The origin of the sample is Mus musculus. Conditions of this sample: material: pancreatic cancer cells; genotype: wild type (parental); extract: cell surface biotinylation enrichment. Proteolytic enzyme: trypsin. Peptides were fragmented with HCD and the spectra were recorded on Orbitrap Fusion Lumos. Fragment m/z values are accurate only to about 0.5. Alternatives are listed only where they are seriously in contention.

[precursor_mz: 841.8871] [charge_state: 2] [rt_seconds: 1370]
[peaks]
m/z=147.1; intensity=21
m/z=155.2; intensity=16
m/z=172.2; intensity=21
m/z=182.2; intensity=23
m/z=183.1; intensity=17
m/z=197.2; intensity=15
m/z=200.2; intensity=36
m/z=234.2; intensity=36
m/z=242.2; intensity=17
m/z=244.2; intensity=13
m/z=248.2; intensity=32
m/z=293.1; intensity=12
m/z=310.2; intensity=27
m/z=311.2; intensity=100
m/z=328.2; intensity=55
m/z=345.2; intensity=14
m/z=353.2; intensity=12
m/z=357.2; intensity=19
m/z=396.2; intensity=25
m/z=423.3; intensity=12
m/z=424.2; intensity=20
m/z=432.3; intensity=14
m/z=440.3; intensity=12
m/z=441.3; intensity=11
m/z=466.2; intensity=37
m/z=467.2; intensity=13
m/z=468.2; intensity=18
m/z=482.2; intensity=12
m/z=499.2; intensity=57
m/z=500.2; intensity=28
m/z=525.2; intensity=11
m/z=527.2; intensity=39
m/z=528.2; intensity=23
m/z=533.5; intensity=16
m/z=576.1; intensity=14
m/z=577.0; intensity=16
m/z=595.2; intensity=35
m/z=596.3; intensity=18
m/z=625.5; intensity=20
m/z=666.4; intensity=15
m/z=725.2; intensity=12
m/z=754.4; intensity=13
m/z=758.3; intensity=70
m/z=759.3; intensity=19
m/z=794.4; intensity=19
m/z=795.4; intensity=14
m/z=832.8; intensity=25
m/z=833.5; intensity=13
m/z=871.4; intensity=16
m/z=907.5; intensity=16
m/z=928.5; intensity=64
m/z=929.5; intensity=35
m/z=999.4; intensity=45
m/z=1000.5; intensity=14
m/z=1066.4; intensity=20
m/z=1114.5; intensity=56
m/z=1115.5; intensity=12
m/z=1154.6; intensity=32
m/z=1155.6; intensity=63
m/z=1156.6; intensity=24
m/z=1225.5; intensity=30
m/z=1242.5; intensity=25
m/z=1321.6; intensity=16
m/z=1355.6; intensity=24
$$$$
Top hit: QAQLQDAGIYECESK
Confidence: confident
Modifications: none | Molecular formula: C70H111N19O27S | Monoisotopic mass: 1681.7618 Da | Mass error: -1.2 ppm | Matched intensity: 59% | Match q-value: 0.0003 | Protein's organism: Mus musculus | Measured neutral mass: 1681.760 Da
Assigned peaks: y(1) 147.1; y(2) 234.2; y(4) 466.2; y(5) 595.2; y(6) 758.3; y(7) 871.4; y(8) 928.5; y(9) 999.4; y(10) 1114.5; y(11) 1242.5; y(12) 1355.6; b(2) 200.2; b(3) 328.2; b(4) 441.3; y(3)-H2O 345.2; y(11)-NH3 1225.5; b(2)-H2O 182.2; b(3)-H2O 310.2; b(3)-NH3 311.2; b(4)-H2O 423.3; b(4)-NH3 424.2; b(6)-H2O 666.4; b(8)-H2O 794.4; b(9)-H2O 907.5; a(2) 172.2; parent-H2O++ 832.8; y(4) M+1 467.2; y(5) M+1 596.3; y(6) M+1 759.3; y(8) M+1 929.5; y(9) M+1 1000.5; y(10) M+1 1115.5